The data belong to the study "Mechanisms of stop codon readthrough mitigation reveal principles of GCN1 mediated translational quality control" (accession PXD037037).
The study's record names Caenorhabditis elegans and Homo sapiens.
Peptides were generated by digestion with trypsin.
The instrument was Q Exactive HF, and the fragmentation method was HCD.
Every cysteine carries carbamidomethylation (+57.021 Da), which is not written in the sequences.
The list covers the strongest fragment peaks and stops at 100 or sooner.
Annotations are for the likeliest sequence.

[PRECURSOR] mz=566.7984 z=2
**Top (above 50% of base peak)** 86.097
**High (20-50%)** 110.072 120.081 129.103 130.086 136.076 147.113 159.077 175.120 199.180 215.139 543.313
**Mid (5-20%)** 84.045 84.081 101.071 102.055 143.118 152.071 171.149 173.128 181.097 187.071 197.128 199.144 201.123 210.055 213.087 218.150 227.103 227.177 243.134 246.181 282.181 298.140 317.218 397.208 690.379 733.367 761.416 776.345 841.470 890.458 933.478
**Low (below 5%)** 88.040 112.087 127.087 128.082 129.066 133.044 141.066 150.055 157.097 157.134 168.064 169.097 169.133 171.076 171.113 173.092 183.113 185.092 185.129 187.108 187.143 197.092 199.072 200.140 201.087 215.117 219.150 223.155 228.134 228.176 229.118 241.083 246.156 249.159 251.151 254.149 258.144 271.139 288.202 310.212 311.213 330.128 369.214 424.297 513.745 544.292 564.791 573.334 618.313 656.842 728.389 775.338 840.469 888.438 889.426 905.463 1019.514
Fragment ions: 86.097 Imm-L/I, 130.086 y1-NH3, 215.139 a2, 120.081 Imm-F, 543.313 y5, 129.103 y1-H2O, 147.113 y1, 84.081 Imm-K-NH3, 243.134 b2, 102.055 Imm-E, 84.045 Imm-E-H2O, 298.140 int. PEA, 890.458 y8, 246.181 y2, 397.208 int. PEAV, 761.416 y7, 317.218 y3, 690.379 y6, 1019.514 y9, 330.128 int. EEA
What it could be:
  IEEAFPEAVK [very high]
Elemental formula: C52H81N11O17
Monoisotopic mass: 1131.5812 Da
Precursor mass error: +0.9 ppm
Intensity explained: 43%
Bond coverage: 8 of 9
From protein: Fatty Acid/Retinol binding protein (far-8, Q21152)
Location: 178-187
Neutral mass: 1131.582 Da
Order not shown by the fragments: P6-E7